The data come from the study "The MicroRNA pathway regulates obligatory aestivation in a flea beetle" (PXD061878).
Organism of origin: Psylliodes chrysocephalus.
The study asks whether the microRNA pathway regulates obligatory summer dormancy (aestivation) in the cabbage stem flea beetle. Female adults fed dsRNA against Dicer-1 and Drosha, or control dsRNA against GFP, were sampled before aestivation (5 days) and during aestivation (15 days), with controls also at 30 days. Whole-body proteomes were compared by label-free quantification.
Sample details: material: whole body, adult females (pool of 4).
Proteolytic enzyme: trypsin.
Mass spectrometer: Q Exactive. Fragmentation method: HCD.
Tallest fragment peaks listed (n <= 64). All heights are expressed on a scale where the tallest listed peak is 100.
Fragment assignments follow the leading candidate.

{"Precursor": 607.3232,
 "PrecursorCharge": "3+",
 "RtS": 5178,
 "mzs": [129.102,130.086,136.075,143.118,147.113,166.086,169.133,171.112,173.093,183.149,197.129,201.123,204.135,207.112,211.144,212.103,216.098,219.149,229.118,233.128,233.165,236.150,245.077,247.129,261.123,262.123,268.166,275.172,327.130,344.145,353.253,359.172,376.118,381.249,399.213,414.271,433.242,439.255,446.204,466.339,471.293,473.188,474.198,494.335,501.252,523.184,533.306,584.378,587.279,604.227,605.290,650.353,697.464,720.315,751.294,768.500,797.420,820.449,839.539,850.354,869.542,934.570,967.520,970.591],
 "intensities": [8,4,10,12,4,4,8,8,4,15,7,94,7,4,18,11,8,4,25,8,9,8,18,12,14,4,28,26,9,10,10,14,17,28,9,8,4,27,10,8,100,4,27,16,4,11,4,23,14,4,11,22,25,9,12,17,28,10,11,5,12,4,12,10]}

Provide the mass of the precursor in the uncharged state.
The value is 1818.948 Da, the product of (m/z − 1.00728) and 3.

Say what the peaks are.
147.113 (y1 +K), 204.135 (y2 +G), 275.172 (y3 +A), 471.293 (y5 +PV), 236.150 (y5^2), 584.378 (y6 +I), 697.464 (y7 +L), 768.500 (y8 +A), 869.542 (y9 +T), 970.591 (y10 +T), 229.118 (b2 +DL), 344.145 (b3 +D), 473.188 (b4 +E), 604.227 (b5 +M), 751.294 (b6 +F), 850.354 (b7 +V), 129.102 (y1-H2O), 130.086 (y1-NH3), 201.123 (a2), 143.118 (int. VA-CO), 169.133 (int. PV-CO), 171.112 (int. VA), 173.093 (int. TA), 183.149 (int. IP-CO), 197.129 (int. PV), 211.144 (int. IP), 245.077 (int. DE), 268.166 (int. PVA), 376.118 (int. DEM), 381.249 (int. IPVA), 523.184 (int. DEMF)

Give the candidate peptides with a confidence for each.
DLDEMFVTTALIPVAGK
Conf.: 99%

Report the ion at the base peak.
m/z 471.293 is due to y5, that is, the last 5 residues (PVAGK), charge 1+.

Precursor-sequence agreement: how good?
With a calculated m/z of 607.3219, the error comes to +2.2 ppm.